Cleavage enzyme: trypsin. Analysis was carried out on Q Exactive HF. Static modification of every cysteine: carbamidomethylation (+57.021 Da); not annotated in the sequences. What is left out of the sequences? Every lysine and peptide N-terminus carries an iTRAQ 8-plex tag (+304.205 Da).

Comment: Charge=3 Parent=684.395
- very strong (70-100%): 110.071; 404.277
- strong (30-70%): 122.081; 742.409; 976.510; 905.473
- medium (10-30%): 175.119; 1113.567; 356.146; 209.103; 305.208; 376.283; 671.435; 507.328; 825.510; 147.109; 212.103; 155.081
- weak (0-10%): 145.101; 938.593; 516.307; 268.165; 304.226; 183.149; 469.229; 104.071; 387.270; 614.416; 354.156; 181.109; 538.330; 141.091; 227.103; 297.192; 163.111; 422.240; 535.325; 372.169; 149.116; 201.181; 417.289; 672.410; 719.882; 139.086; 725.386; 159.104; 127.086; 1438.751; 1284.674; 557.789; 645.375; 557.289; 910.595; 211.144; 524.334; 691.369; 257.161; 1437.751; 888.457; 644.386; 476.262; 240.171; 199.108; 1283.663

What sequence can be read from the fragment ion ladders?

The precursor at m/z 684.395 with charge 3+ has a neutral mass of 2050.163 Da.

y ions read from the C-terminal end; the starting point is water plus a proton (19.018):
y1 175.119: +156.101 = R
y3 387.270: +212.151 = possibly L/I + V (order not shown)
y4 516.307: +129.037 = E
y6 742.409: +226.102 = possibly E + P (order not shown)
y7 905.473: +163.064 = Y
y8 976.510: +71.037 = A
y9 1113.567: +137.057 = H
y11 1283.663: +170.096 = possibly A + V, or G + L/I (order not shown)
y13 1437.751: +154.088 = possibly G + P (order not shown)
Delta mass, final y ion to intact peptide (MH+): 613.42 = a gap (residues unknown)

b series, N-terminal residue first, counted from a proton (1.007):
b1 404.277: +403.270 = V with the terminal +304.21
b3 614.416: +210.139 = possibly L/I + P (order not shown)
b4 671.435: +57.019 = G
b6 825.510: +154.075 = possibly G + P (order not shown)
b7 938.593: +113.083 = L/I

Given the precursor mass, the b ion at 671.435 and the y ion at 1283.663 break bonds that are 97.08 apart: P
Given the precursor mass, the b ion at 825.510 and the y ion at 1283.663 break bonds that are 57.00 apart: G

Putting the steps together: V[210.139 Da]GPGLHAY[226.102 Da]E[212.151 Da]R. This is not a full sequence. L = Leu or Ile.

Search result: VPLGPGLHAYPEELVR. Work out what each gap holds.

PL weighs 210.137, for the gap of 210.139.
PE weighs 226.095, for the gap of 226.102.
LV weighs 212.152, for the gap of 212.151.
Total: 2050.152 Da calculated, 2050.163 Da from the precursor.

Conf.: 90%
Fragment ions: 110.07 = imm(H) | 127.09 = int(GP-CO) | 155.08 = int(GP) | 175.12 = y1 | 181.11 = int(HA-CO) | 183.15 = int(PL-CO) | 199.11 = int(PE-CO) | 209.10 = int(HA) | 211.14 = int(PL) | 212.10 = int(GPG) | 227.10 = int(PE) | 257.16 = y2-NH3 | 268.17 = int(PLG) | 356.15 = int(PEE) | 376.28 = a1 | 387.27 = y3 | 404.28 = b1 | 422.24 = int(PLGPG) | 469.23 = int(PEEL) | 476.26 = int(PGLHA) | 516.31 = y4 | 535.33 = int(PLGPGL) | 538.33 = b8++ | 557.29 = y9++ | 557.79 = y9++ isotope | 614.42 = b3 | 671.44 = b4 | 725.39 = y6-NH3 | 742.41 = y6 | 825.51 = b6 | 888.46 = y7-NH3 | 905.47 = y7 | 910.60 = a7 | 938.59 = b7 | 976.51 = y8 | 1113.57 = y9 | 1283.66 = y11 | 1284.67 = y11 isotope | 1437.75 = y13 | 1438.75 = y13 isotope